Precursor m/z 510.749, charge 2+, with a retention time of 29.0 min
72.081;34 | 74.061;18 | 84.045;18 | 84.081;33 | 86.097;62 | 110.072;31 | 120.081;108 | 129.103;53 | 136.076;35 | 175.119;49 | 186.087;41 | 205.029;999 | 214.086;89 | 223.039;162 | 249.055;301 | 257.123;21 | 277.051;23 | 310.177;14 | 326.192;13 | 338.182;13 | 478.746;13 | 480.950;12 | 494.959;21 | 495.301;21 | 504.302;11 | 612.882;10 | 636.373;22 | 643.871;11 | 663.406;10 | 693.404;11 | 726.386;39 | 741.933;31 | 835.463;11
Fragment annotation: no ion series assigned
Plausible peptides: none found

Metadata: The specimen is from Mus musculus. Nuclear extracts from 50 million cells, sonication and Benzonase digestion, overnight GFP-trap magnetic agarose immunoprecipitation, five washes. Sample details: material: nuclear extract; extract: GFP-trap immunoprecipitate. The peptides come from proteins digested with trypsin. The mass spectrometer used was Q Exactive HF-X, with HCD as the fragmentation method.